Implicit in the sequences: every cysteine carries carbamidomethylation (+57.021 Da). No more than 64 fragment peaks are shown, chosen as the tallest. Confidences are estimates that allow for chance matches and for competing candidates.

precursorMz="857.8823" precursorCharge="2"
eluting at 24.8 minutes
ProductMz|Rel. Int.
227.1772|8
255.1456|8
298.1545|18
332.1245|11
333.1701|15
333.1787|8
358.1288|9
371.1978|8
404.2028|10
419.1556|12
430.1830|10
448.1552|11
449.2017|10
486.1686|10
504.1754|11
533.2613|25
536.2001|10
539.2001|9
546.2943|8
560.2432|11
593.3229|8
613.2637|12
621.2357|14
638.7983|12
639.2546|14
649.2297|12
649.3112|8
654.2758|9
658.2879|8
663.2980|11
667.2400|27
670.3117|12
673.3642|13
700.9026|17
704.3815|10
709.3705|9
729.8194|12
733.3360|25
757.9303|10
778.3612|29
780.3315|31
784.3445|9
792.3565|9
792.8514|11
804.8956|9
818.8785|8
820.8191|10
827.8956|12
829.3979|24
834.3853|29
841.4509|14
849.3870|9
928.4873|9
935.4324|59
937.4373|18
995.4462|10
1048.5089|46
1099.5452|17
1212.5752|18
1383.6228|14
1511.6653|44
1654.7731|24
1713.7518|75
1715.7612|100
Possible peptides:
  MAEN[+0.9840]GYITTAEAEDAK | high
Modifications: deamidation on N4
Calculated monoisotopic mass: 1713.7403 Da
Explained intensity: 31%
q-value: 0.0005
Protein match: Penicillin-binding protein 1A (BruAb1_0926, Q57DJ4)
Stretches of unproven order: A2-E3, N4-G5, A10-E11, A12-E13, D14-K16
Assignments: b3 (332.12), y3 (333.18), int. N[+0.9840]GYI (449.20), b5-18 (486.17), b5 (504.18), y5 (533.26), b6-18 (649.23), b6 (667.24), y7 (733.34), b7 (780.33), y15^2 (792.36), y15^2+i (792.85), y8 (834.39), y9 (935.43), y10 (1048.51), y13 (1383.62)

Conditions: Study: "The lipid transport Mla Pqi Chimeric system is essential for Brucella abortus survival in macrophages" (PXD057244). The specimen is from Brucella abortus. Experimental condition: material: cell lysate; extract: Strep-tag affinity pull-down of MpcA (MagStrep XT beads). The protein sample was treated with trypsin for digestion. The mass spectrometer used for acquisition was timsTOF Pro.